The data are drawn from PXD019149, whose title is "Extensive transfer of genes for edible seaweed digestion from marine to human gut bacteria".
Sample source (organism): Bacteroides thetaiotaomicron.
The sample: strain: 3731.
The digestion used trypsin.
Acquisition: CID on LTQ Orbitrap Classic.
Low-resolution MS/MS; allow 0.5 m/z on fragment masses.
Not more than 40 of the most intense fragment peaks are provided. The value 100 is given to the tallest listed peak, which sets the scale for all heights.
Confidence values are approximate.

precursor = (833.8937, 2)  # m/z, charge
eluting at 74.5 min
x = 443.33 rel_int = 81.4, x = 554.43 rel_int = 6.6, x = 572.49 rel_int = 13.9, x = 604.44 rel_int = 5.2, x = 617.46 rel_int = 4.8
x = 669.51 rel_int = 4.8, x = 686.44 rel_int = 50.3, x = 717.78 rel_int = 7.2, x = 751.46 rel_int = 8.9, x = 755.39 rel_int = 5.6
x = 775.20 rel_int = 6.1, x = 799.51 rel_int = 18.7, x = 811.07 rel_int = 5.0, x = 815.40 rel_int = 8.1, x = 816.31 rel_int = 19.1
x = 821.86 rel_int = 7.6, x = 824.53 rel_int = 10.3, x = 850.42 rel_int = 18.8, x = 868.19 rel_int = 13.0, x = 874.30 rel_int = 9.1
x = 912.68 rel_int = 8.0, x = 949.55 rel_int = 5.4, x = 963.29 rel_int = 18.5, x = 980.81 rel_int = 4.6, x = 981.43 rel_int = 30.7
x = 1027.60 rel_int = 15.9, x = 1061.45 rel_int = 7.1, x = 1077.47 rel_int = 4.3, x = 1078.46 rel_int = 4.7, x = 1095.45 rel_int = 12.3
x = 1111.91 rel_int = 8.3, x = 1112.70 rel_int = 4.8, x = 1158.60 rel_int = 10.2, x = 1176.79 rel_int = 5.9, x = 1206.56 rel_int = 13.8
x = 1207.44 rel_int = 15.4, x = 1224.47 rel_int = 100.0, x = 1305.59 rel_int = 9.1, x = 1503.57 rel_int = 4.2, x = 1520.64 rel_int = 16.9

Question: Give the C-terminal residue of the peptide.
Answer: K = lysine.

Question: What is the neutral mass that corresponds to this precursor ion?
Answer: Neutral mass = 2 × (m/z − 1.00728) = 1665.773 Da.

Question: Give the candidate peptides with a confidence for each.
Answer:
#1 TMEFMDLLNEPAQK: 0.99

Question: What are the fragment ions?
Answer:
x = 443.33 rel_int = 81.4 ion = y4+, x = 554.43 rel_int = 6.6 ion = y5-H2O+, x = 572.49 rel_int = 13.9 ion = y5+, x = 604.44 rel_int = 5.2 ion = ?, x = 617.46 rel_int = 4.8 ion = ?
x = 669.51 rel_int = 4.8 ion = y6-NH3+, x = 686.44 rel_int = 50.3 ion = y6+, x = 717.78 rel_int = 7.2 ion = y12++, x = 751.46 rel_int = 8.9 ion = ?, x = 755.39 rel_int = 5.6 ion = b6+
x = 775.20 rel_int = 6.1 ion = ?, x = 799.51 rel_int = 18.7 ion = y7+, x = 811.07 rel_int = 5.0 ion = ?, x = 815.40 rel_int = 8.1 ion = ?, x = 816.31 rel_int = 19.1 ion = ?
x = 821.86 rel_int = 7.6 ion = ?, x = 824.53 rel_int = 10.3 ion = ?, x = 850.42 rel_int = 18.8 ion = b7-H2O+, x = 868.19 rel_int = 13.0 ion = b7+, x = 874.30 rel_int = 9.1 ion = ?
x = 912.68 rel_int = 8.0 ion = y8+, x = 949.55 rel_int = 5.4 ion = ?, x = 963.29 rel_int = 18.5 ion = b8-H2O+, x = 980.81 rel_int = 4.6 ion = ?, x = 981.43 rel_int = 30.7 ion = b8+
x = 1027.60 rel_int = 15.9 ion = y9+, x = 1061.45 rel_int = 7.1 ion = ?, x = 1077.47 rel_int = 4.3 ion = b9-H2O+, x = 1078.46 rel_int = 4.7 ion = b9-NH3+, x = 1095.45 rel_int = 12.3 ion = b9+
x = 1111.91 rel_int = 8.3 ion = ?, x = 1112.70 rel_int = 4.8 ion = ?, x = 1158.60 rel_int = 10.2 ion = y10+, x = 1176.79 rel_int = 5.9 ion = ?, x = 1206.56 rel_int = 13.8 ion = b10-H2O+
x = 1207.44 rel_int = 15.4 ion = b10-NH3+, x = 1224.47 rel_int = 100.0 ion = b10+, x = 1305.59 rel_int = 9.1 ion = y11+, x = 1503.57 rel_int = 4.2 ion = b13-NH3+, x = 1520.64 rel_int = 16.9 ion = b13+

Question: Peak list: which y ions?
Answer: y4, y5, y6, y7, y8, y9, y10, y11 and y12.